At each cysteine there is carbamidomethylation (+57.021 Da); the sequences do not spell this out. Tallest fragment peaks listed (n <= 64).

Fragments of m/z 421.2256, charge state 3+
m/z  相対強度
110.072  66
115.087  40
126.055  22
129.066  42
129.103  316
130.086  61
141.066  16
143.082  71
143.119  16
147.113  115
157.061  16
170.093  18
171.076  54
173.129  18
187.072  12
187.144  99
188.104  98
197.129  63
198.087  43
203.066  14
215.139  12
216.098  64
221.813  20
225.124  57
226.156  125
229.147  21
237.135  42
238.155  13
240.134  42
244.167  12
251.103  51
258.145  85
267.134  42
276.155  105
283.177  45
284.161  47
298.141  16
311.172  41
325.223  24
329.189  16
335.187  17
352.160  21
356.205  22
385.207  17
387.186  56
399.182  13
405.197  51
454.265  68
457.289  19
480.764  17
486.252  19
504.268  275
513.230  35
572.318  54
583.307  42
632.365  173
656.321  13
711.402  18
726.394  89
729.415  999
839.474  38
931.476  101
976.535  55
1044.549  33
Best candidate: ADVHLGPDGRPK
Probability correct: 90%
Alternatives: none in contention
Theoretical neutral mass: 1260.6575 Da
Precursor error: -2.0 ppm
Explained intensity: 25%
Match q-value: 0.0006
Precursor neutral mass: 1260.655 Da
Fragment annotation:
147.113 y1
244.167 y2
457.289 y4
229.147 y4²⁺
572.318 y5
335.187 y6²⁺
726.394 y7
839.474 y8
976.535 y9
187.072 b2
129.103 y1-H2O
130.086 y1-NH3
226.156 y2-H2O
258.145 a3
110.072 imm H

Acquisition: organism=Verticillium dahliae JR2. Experimental condition: strain: JR2; material: mycelium; medium: potato dextrose medium; time: 72 h growth; extract: GFP-Trap affinity pull-down. The protease here was trypsin. The spectra were recorded on Q Exactive HF. Fragments with a clear isotope pattern were recalculated as singly charged ions.